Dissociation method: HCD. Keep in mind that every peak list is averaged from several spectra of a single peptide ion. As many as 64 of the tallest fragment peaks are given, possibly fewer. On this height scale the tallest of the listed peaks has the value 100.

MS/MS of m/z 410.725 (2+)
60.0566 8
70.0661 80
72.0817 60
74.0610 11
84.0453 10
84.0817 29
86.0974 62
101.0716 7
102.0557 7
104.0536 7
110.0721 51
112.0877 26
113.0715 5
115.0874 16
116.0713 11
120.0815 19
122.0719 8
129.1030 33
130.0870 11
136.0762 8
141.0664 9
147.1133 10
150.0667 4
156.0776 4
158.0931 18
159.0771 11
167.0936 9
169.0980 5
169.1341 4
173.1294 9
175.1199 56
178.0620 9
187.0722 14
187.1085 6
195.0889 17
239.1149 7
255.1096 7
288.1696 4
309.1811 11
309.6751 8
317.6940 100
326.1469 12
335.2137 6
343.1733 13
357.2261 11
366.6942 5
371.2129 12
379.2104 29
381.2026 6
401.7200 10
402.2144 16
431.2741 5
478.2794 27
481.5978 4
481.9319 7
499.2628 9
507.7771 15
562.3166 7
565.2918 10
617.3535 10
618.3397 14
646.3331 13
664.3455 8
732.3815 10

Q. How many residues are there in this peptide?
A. A total of 7 residues.

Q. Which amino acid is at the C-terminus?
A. R = arginine.

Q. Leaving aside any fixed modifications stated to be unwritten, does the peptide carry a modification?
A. No reportable modification.

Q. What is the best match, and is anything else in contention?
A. ADRVGFR (99%)

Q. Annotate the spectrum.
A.
ion	m/z
imm. V	72.0817
imm. R-NH3	112.0877
imm. F	120.0815
y1-NH3	158.0931
a2	159.0771
y1	175.1199
b2	187.0722
y5-NH3++	309.1811
y5++	317.6940
b3-NH3	326.1469
b3	343.1733
y6-NH3++	366.6942
y3	379.2104
prec-H2O++	401.7200
prec-NH3++	402.2144
y4	478.2794
b5	499.2628
y5-NH3	617.3535
a6	618.3397
b6	646.3331
y6-NH3	732.3815

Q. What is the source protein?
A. Large ribosomal subunit protein uL24 (rplX, P60624), residues 80 to 86.

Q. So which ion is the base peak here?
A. Identity of m/z 317.6940: y5++ - the last 5 residues (RVGFR), charge 2+.

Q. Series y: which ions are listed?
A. y1, y3, y4 and y5.